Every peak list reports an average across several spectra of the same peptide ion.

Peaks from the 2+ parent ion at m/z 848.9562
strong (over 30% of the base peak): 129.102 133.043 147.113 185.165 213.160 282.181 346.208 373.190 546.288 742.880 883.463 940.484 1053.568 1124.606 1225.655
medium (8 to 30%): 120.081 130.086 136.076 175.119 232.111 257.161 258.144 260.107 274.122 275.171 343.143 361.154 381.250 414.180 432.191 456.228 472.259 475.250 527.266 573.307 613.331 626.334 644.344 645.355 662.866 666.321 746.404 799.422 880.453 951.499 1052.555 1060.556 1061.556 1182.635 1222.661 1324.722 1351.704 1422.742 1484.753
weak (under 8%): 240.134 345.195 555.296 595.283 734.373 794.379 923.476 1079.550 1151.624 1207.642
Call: VLC[Carbamidomethyl]VTALGHTVAEAQK
Confidence: confident, 99%
Formula: C73H125N21O23S; Monoisotopic mass: 1695.8978 Da; Source protein: Phosphoribosylamine--glycine ligase (purD, P15640); Protein's organism: Escherichia coli
What each peak is: 147.113 = y1+, 275.171 = y2+, 346.208 = y3+, 475.250 = y4+, 546.288 = y5+, 645.355 = y6+, 746.404 = y7+, 883.463 = y8+, 940.484 = y9+, 1053.568 = y10+, 1124.606 = y11+, 1225.655 = y12+, 613.331 = y12++, 1324.722 = y13+, 662.866 = y13++, 1484.753 = y14+, 742.880 = y14++, 799.422 = y15++, 213.160 = b2+, 373.190 = b3+, 472.259 = b4+, 573.307 = b5+, 644.344 = b6+, 951.499 = b9+, 1052.555 = b10+, 1151.624 = b11+, 1222.661 = b12+, 1351.704 = b13+, 1422.742 = b14+, 129.102 = y1-H2O+, 130.086 = y1-NH3+, 257.161 = y2-H2O+, 258.144 = y2-NH3+, 1207.642 = y12-H2O+, 734.373 = y14-NH3++, 555.296 = b5-H2O+, 626.334 = b6-H2O+, 185.165 = a2+, 345.195 = a3+, 232.111 = internal C[Carbamidomethyl]V-CO, 260.107 = internal C[Carbamidomethyl]V, 274.122 = internal LC[Carbamidomethyl], 343.143 = internal C[Carbamidomethyl]VT-H2O, 361.154 = internal C[Carbamidomethyl]VT, 432.191 = internal C[Carbamidomethyl]VTA, 133.043 = immonium C(cam)

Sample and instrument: The sample was taken from Escherichia coli. Tandem mass spectra were obtained by HCD.